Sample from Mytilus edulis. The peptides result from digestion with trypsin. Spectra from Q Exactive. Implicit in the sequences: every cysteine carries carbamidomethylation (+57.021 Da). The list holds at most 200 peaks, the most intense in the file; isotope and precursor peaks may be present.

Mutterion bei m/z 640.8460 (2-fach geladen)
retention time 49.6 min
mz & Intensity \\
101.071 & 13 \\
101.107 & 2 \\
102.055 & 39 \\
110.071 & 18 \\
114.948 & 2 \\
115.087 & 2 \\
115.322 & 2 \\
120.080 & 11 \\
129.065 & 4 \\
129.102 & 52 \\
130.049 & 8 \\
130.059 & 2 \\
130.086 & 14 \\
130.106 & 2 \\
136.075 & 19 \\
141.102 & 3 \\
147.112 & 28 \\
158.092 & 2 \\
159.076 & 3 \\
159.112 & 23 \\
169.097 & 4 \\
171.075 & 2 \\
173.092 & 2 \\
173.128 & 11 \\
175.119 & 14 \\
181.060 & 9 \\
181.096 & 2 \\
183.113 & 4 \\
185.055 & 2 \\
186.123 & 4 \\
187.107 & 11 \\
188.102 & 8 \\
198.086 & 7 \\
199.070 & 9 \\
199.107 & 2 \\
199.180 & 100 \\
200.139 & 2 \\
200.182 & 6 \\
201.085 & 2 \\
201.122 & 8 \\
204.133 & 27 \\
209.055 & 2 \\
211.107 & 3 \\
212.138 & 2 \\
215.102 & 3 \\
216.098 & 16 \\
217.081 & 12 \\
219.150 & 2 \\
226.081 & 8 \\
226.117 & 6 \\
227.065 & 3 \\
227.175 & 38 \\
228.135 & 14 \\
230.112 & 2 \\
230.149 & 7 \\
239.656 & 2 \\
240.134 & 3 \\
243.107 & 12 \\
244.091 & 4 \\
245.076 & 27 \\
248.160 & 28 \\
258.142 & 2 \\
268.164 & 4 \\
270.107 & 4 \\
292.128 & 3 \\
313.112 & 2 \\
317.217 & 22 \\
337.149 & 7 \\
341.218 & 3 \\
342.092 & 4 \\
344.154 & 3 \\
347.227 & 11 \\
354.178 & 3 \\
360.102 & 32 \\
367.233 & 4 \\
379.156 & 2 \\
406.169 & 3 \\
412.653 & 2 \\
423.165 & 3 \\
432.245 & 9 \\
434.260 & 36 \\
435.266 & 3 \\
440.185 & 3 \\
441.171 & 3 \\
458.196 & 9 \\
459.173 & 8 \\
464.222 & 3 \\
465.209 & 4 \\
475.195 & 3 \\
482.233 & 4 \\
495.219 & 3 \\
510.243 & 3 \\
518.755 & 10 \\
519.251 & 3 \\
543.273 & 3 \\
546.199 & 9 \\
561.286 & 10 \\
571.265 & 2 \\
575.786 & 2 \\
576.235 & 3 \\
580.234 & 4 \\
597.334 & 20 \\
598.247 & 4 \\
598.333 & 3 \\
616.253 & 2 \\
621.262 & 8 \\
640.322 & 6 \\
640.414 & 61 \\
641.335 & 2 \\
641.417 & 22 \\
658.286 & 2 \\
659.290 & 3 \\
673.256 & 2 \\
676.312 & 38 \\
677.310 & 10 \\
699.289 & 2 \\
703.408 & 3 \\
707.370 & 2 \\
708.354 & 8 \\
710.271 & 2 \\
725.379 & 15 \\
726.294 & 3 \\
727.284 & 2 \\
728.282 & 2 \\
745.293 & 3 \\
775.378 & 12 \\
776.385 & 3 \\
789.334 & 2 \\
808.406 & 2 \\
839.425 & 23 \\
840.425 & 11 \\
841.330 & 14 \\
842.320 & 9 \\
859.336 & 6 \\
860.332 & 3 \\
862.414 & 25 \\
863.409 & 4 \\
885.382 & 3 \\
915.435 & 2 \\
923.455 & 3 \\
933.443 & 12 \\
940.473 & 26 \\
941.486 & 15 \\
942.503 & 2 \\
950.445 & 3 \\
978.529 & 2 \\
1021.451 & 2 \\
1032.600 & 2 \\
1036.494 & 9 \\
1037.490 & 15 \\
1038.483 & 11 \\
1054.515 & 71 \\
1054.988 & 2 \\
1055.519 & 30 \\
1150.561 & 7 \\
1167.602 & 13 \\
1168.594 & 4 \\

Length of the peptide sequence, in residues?
Number of residues: 11.

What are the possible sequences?
ILNTNQYSVTK
Confidence: confident, 99%

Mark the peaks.
Imm-Q (101.071), Imm-K (101.107), y1-H2O (129.102), y1-NH3 (130.086), Imm-Y (136.075), y1 (147.112), internal SV-CO (159.112), internal SV-H2O (169.097), internal VT-CO (173.128), internal VT-H2O (183.113), internal SV (187.107), internal NT-CO (188.102), internal NT-H2O (198.086), a2 (199.180), internal LN-CO (200.139), a2 iso1 (200.182), internal VT (201.122), internal NT (216.098), b2 (227.175), internal LN (228.135), y2-H2O (230.149), internal NQ (243.107), y2 (248.160), internal QY (292.128), b3 (341.218), internal TNQ (344.154), y3 (347.227), internal NQY (406.169), y4 (434.260), y4 iso1 (435.266), internal NTNQ (458.196), y9-H2O++ (518.755), y9-NH3++ (519.251), y10-NH3++ (575.786), y6-H2O (707.370), y6-NH3 (708.354), y6 (725.379), y7 (839.425), y7 iso1 (840.425), y8-NH3 (923.455), y8 (940.473), y9-H2O (1036.494), y9-NH3 (1037.490), y9 (1054.515), y9 iso1 (1055.519), y10-NH3 (1150.561), y10 (1167.602)

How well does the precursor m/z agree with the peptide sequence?
Computed m/z 640.8459, giving +0.2 ppm error.